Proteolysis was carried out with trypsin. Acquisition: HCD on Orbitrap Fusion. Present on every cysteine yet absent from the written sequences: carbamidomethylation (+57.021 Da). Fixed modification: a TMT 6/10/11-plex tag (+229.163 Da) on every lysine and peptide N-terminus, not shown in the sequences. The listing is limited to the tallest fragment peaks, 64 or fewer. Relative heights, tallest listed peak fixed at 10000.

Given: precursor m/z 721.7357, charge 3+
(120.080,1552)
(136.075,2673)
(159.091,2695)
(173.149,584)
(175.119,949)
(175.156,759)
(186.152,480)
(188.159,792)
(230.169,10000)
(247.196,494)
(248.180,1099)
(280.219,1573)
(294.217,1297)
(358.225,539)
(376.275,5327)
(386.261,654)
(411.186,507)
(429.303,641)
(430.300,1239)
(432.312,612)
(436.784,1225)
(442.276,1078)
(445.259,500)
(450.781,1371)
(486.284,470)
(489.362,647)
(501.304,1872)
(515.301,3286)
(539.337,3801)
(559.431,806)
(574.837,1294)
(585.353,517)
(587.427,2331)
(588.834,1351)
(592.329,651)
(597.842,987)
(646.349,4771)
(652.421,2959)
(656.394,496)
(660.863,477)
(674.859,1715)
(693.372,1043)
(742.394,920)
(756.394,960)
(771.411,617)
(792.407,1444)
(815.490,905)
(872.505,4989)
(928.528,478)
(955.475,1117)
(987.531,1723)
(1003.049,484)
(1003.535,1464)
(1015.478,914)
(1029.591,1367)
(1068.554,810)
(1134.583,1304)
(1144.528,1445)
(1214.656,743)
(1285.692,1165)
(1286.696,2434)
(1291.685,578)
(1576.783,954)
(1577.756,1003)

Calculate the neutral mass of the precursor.
First m/z − 1.00728, then × 3: 2162.185 Da.

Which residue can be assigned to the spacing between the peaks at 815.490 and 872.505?
Subtraction gives 57.015, which matches the residue mass of glycine (G) (57.021).

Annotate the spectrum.
cleaved tag = 230.169, y1 = 376.275, y5 = 872.505, b7^2 = 646.349, y2 = 539.337, b5^2 = 515.301, y3 = 652.421, immonium Y = 136.075, b1 = 587.427, y6 = 987.531, b8^2 = 674.859, immonium F = 120.080, b4^2 = 450.781, b5 = 1029.591, b6^2 = 588.834, b1^2 = 294.217, b9^2 = 756.394, y4 = 815.490, a1 = 559.431, b3^2 = 386.261, b7 = 1291.685

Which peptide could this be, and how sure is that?
KPSEEFN[Deamidated]GYLYK
Confidence: 99%
Close rivals: none close

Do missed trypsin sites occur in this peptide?
No site was missed.

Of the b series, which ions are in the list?
b1, b3, b4, b5, b6, b7, b8 and b9.